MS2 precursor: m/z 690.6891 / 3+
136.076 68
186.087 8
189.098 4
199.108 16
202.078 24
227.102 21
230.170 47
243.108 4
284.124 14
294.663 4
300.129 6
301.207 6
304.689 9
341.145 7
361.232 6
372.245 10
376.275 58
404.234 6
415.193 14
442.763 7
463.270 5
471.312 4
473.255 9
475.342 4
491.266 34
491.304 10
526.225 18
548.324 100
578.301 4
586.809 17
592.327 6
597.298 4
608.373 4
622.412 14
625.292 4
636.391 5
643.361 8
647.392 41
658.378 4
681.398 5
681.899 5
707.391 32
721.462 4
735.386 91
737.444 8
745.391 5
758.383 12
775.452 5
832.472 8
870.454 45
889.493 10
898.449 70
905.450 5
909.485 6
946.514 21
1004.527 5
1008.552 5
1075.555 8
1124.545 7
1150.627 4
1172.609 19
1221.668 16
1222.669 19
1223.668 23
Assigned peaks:
136.076 imm Y
186.087 internal GQ
199.108 internal PE-CO
227.102 internal PE
230.170 tag ion
243.108 internal GGQ
284.124 internal PEG
300.129 internal GGGQ
341.145 internal PEGG
376.275 y1
404.234 b2
463.270 a3
473.255 b3-H2O
491.266 b3
491.304 y2
526.225 internal PEGGGQ
548.324 y3
578.301 y10-NH3²⁺
586.809 y10²⁺
647.392 y4
707.391 a5
735.386 b5
775.452 y5
832.472 y6
870.454 a6
889.493 y7
898.449 b6
946.514 y8
1075.555 y9
1124.545 b8
1172.609 y10
Top candidate: [TMT6plex]-SSSPFYPEGGGQVGDK[TMT6plex] (99%)
Mods: a TMT 6/10/11-plex tag on the N-terminus and a TMT 6/10/11-plex tag on K16; Theoretical neutral mass: 2069.0471 Da; Mass error: -0.8 ppm; Matched intensity: 75%; Protein: Alanine--tRNA ligase (alaS, A0AAD0Z382); Position in protein: 496-511; Cleavage: one end was not made by the enzyme; Stretches of unproven order: S1-S2, P4-F5

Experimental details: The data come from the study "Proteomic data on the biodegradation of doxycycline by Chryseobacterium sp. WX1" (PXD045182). The sample was prepared from Chryseobacterium sp. P567. Sample details: strain: WX1; material: cells; time: 24 h; medium: doxycycline degradation medium. The proteins were cleaved with trypsin. Spectra were recorded on Orbitrap Exploris 480 using HCD fragmentation.